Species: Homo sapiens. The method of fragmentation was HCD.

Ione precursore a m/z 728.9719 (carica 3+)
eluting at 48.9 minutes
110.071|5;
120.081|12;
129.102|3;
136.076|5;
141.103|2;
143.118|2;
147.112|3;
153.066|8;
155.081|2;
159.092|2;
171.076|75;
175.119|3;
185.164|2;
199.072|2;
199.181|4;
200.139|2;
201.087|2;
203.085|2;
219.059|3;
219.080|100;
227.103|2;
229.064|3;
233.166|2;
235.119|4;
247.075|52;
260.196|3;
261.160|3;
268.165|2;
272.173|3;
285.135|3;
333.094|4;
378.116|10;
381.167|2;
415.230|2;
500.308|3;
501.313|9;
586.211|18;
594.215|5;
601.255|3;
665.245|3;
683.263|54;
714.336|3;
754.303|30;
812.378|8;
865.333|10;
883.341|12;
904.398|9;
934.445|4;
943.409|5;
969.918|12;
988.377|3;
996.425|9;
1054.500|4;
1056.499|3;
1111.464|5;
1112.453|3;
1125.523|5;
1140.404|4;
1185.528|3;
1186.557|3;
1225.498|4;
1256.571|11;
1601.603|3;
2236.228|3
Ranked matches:
#1 DMMANFHLNDLEAPHEDDA (prob. 99%)
PTMs: none; Chemical formula: C91H133N25O34S2; Monoisotopic mass: 2183.8888 Da; Error: +2.3 ppm; Source protein: Ribosome quality control complex subunit TCF25 (TCF25, Q9BQ70); Taxon: Homo sapiens; Precursor neutral mass: 2183.894 Da; Order not fixed by the main ion series: D1-M2, A4-L8, H15-A19
Fragment annotation:
110.071|5 <H immonium>;
120.081|12 <F immonium>;
129.102|3 <unknown>;
136.076|5 <unknown>;
141.103|2 <unknown>;
143.118|2 <unknown>;
147.112|3 <unknown>;
153.066|8 <unknown>;
155.081|2 <unknown>;
159.092|2 <unknown>;
171.076|75 <unknown>;
175.119|3 <unknown>;
185.164|2 <unknown>;
199.072|2 <unknown>;
199.181|4 <unknown>;
200.139|2 <unknown>;
201.087|2 <int(EA)>;
203.085|2 <int(MA)>;
219.059|3 <unknown>;
219.080|100 <a2>;
227.103|2 <unknown>;
229.064|3 <b2-H2O>;
233.166|2 <unknown>;
235.119|4 <int(PH)>;
247.075|52 <b2>;
260.196|3 <unknown>;
261.160|3 <unknown>;
268.165|2 <unknown>;
272.173|3 <unknown>;
285.135|3 <int(FH)>;
333.094|4 <unknown>;
378.116|10 <b3>;
381.167|2 <unknown>;
415.230|2 <unknown>;
500.308|3 <unknown>;
501.313|9 <unknown>;
586.211|18 <y5>;
594.215|5 <int(PHEDD)>;
601.255|3 <unknown>;
665.245|3 <unknown>;
683.263|54 <y6>;
714.336|3 <unknown>;
754.303|30 <y7>;
812.378|8 <unknown>;
865.333|10 <y8-H2O>;
883.341|12 <y8>;
904.398|9 <y16^2+>;
934.445|4 <unknown>;
943.409|5 <unknown>;
969.918|12 <y17^2+>;
988.377|3 <unknown>;
996.425|9 <y9>;
1054.500|4 <unknown>;
1056.499|3 <unknown>;
1111.464|5 <y10>;
1112.453|3 <unknown>;
1125.523|5 <unknown>;
1140.404|4 <unknown>;
1185.528|3 <unknown>;
1186.557|3 <unknown>;
1225.498|4 <y11>;
1256.571|11 <unknown>;
1601.603|3 <unknown>;
2236.228|3 <unknown>